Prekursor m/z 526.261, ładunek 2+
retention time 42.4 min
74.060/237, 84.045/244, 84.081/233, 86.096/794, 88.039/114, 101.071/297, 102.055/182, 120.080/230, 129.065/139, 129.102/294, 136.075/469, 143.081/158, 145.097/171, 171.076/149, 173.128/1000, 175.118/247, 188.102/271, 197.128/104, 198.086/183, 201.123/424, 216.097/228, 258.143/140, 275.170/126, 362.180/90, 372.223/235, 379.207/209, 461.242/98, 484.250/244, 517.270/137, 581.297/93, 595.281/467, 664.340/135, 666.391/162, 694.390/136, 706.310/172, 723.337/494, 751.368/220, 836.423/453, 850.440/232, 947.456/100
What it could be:
1. NTLQSEGFR 99%
Mods: none | Formula: C44H70N14O16 | Theoretical neutral mass: 1050.5094 Da | Intensity explained: 47% | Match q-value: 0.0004 | Protein: SLC25A26 (MEDL_30778, A0A8S3S5B6) | Residues: 130-138 | Stretches of unproven order: N1-T2, S5-E6, G7-F8
Ion assignments: 175.12 -> y1, 379.21 -> y3, 595.28 -> y5, 723.34 -> y6, 836.42 -> y7, 216.10 -> b2, 706.31 -> y6-NH3, 198.09 -> b2-H2O, 188.10 -> a2, 74.06 -> immonium T, 84.05 -> immonium E-H2O, 86.10 -> immonium L/I, 101.07 -> immonium Q, 102.06 -> immonium E, 120.08 -> immonium F
Another precursor seems to contribute: TVVSFGGQQK (2+), giving 201.12 -> b2, 275.17 -> y2, 517.27 -> y5, 664.34 -> y6, 751.37 -> y7, 850.44 -> y8

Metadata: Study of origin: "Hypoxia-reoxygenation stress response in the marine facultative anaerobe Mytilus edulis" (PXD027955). The sample derives from Mytilus edulis. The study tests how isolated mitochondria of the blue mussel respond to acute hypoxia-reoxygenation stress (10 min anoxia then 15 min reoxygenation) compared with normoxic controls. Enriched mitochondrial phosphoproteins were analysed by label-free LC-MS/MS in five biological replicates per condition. The sample: material: digestive gland mitochondria; extract: phosphoprotein enrichment; treatment: hypoxia-reoxygenation (10 min anoxia, 15 min reoxygenation). Peptides were generated by digestion with trypsin. These spectra were measured on Q Exactive.